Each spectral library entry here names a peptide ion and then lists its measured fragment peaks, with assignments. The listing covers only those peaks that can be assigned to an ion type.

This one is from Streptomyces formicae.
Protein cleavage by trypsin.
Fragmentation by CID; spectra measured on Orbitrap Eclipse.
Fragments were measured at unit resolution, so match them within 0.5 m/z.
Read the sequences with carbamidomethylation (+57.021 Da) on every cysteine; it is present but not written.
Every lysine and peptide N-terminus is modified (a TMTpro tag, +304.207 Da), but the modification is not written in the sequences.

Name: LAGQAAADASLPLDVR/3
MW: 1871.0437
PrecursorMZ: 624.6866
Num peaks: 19
274.2 65 y2
408.8 325 b6^2
418.3 61 b1
444.3 321 b7^2
501.8 196 b8^2
502.3 205 y4
537.2 255 b9^2
571.8 315 b10-18^2
580.7 297 b10^2
599.3 999 y5
600.3 377 y5 M+1
674.5 97 b4
675.5 53 b4 M+1
712.5 146 y6
745.4 63 b5
799.5 214 y7
816.5 56 b6
985.6 95 y9
1142.5 70 b10-18
Reliability: 99%

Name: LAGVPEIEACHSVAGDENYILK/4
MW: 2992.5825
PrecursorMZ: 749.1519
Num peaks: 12
451.3 457 y1
452.3 58 y1 M+1
564.4 999 y2
565.4 216 y2 M+1
677.5 180 y3
678.4 83 y3 M+1
714.5 105 a5
834.4 86 b13^2
870.0 198 b14^2
956.0 45 b16^2
1077.5 64 b18^2
1159.5 270 b19^2
Reliability: 99%

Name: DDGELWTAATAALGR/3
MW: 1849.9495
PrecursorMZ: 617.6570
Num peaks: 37
232.1 158 y2
345.2 218 y3
407.2 62 y9-18^2
416.2 610 y4
417.2 73 y4 M+1
417.7 71 b5^2
487.3 393 y5
488.4 43 y5 M+1
500.4 138 y10-18^2
509.2 113 y10^2
552.3 187 b7-18^2
556.8 95 y11-18^2
561.3 499 b7^2
587.8 999 b8-18^2
588.3 781 y6
596.8 141 b8^2
632.4 273 b9^2
641.4 135 y7-18
659.4 458 y7
660.4 119 y7 M+1
673.8 106 b10-18^2
682.8 430 b10^2
709.3 946 b11-18^2
712.4 85 y8-18
718.3 97 b11^2
721.4 187 b4
730.4 236 y8
731.4 64 y8 M+1
753.9 589 b12^2
810.4 438 b13^2
831.4 201 y9
832.4 64 y9 M+1
834.4 393 b5
835.4 81 b5 M+1
838.8 111 b14^2
1020.5 101 b6
1021.4 60 b6 M+1
Reliability: 99%